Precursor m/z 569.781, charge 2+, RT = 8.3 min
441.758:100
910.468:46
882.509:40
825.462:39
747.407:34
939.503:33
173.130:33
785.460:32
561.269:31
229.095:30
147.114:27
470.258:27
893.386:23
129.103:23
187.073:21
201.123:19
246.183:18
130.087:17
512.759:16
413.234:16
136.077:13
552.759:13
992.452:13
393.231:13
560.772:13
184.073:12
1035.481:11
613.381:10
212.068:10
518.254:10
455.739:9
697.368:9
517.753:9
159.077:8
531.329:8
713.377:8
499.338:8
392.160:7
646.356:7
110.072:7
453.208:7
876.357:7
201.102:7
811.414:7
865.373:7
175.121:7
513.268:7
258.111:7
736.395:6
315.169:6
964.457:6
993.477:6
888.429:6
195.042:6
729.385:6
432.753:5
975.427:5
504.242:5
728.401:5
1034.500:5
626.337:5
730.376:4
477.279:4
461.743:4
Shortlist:
  NNYTDREVK [almost certain, 99%]
Protein: Diaminopimelate epimerase (dapF, A0A1M6BQT5)
Residues: 237-245
Measured neutral mass: 1137.547 Da
Residues whose order the peaks leave open: R6-E7
Fragment matches:
| m/z | ion |
|---|---|
| 129.10 | y1-H2O |
| 130.09 | y1-NH3 |
| 136.08 | immonium Y |
| 147.11 | y1 |
| 201.10 | a2 |
| 212.07 | b2-NH3 |
| 229.10 | b2 |
| 246.18 | y2 |
| 315.17 | y5-NH3 2+ |
| 392.16 | b3 |
| 455.74 | y7 2+ |
| 504.24 | y8-NH3 2+ |
| 512.76 | y8 2+ |
| 531.33 | y4 |
| 560.77 | p-H2O 2+ |
| 561.27 | p-NH3 2+ |
| 646.36 | y5 |
| 730.38 | y6-NH3 |
| 747.41 | y6 |
| 876.36 | b7-NH3 |
| 893.39 | b7 |
| 910.47 | y7 |
| 964.46 | a8 |
| 975.43 | b8-NH3 |
| 992.45 | b8 |

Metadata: The specimen is from Desulfofundulus sp. TPOSR. Experimental condition: strain: TPOSR (DSM 110707); genome: GCF_011393055.1; material: cells; treatment: methanol (20 mM) as electron donor; time: mid-exponential phase. The enzyme used for digestion was trypsin. Run on Orbitrap Exploris 480, fragmented with HCD.